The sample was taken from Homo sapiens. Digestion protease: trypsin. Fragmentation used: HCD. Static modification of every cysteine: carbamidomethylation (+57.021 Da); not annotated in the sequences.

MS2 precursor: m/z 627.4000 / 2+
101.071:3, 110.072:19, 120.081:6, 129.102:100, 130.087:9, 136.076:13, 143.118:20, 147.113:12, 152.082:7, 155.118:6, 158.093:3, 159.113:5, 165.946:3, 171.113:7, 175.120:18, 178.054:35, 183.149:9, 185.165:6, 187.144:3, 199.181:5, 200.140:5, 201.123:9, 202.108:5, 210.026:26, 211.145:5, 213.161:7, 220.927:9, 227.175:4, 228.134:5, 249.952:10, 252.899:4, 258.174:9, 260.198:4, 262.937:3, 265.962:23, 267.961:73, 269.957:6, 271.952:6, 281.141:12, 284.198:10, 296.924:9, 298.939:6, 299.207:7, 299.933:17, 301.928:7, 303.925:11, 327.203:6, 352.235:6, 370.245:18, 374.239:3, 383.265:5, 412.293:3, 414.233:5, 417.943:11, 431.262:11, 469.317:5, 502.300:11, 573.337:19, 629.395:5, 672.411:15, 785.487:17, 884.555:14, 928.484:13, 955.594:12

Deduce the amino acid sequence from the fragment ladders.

The precursor is at m/z 627.4000, its charge is 2+, and its neutral mass is 1252.785 Da.

We read the y series from the C-terminus, starting from water plus a proton (19.018):
y1 147.113: +128.095 = K
y2 260.198: +113.085 = L/I
y3 374.239: +114.041 = N
y4 431.262: +57.023 = G
y5 502.300: +71.038 = A
y6 573.337: +71.037 = A
y7 672.411: +99.074 = V
y8 785.487: +113.076 = L/I
y9 884.555: +99.068 = V
y10 955.594: +71.039 = A
Intact peptide (MH+) less the final y ion: 298.20 = residues not identified by this step

b ladder, starting at 1.007 for a proton, read from the N-terminus:
b2 171.113: +170.106 = a gap consistent with A + V, or G + L/I
b3 299.207: +128.094 = K
b4 370.245: +71.038 = A
b5 469.317: +99.072 = V

Result: <gap 170.106>KAVLVAAGNLK, incomplete where a mass is shown. L = Leu or Ile.

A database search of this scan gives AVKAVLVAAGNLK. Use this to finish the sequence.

170.106 Da is AV, whose residues add up to 170.106.
Calculated mass 1252.787 Da; observed 1252.785 Da.

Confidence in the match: very high
Fragment assignments: y1 at 147.11, y2 at 260.20, y3 at 374.24, y4 at 431.26, y5 at 502.30, y6 at 573.34, y7 at 672.41, y8 at 785.49, y9 at 884.56, y10 at 955.59, b2 at 171.11, b3 at 299.21, b4 at 370.25, b5 at 469.32, y1-H2O at 129.10, y1-NH3 at 130.09, y4-NH3 at 414.23, b4-H2O at 352.24, a2 at 143.12, int. AVL at 284.20, int. AVLV at 383.27, int. KAVL at 412.29